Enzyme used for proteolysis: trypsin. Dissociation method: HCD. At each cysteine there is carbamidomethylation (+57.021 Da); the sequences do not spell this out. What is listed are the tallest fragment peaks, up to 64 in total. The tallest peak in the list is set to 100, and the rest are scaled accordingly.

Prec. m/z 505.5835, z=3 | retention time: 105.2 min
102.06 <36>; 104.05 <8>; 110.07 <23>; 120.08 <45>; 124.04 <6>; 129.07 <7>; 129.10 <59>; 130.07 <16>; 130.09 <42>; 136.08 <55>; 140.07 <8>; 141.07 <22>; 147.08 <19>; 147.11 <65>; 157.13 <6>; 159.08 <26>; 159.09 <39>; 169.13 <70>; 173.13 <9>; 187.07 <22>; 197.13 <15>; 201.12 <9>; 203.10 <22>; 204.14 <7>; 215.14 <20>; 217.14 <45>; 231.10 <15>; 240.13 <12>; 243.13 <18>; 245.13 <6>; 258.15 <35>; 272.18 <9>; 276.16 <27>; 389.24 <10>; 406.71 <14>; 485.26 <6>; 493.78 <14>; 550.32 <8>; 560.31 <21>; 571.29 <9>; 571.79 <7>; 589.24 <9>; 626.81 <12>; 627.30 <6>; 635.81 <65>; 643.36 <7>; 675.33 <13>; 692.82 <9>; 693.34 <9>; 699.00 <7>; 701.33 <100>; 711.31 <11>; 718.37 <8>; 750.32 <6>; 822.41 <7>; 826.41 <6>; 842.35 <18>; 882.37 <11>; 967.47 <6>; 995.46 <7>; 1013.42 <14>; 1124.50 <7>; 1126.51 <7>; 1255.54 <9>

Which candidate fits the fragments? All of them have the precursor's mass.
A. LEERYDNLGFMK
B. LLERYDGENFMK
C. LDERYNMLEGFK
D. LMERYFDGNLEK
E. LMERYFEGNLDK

Option D. A count of matched b and y ions gives 3 for A, 2 for B, 2 for C, 12 for D and 9 for E.

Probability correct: 99%
Matched peaks:
imm(E) 102.06
imm(M) 104.05
imm(F) 120.08
y1-H2O 129.10
y2-NH3²⁺ 130.07
y1-NH3 130.09
imm(Y) 136.08
y1 147.11
internal LE-CO 215.14
a2 217.14
internal LE 243.13
b2 245.13
y2-H2O 258.15
y2 276.16
y3 389.24
y5 560.31
y9²⁺ 571.29
y10-H2O²⁺ 626.81
y10-NH3²⁺ 627.30
y10²⁺ 635.81
y6 675.33
y11-NH3²⁺ 692.82
b5 693.34
y11²⁺ 701.33
y7 822.41
y8-H2O 967.47
b9 1126.51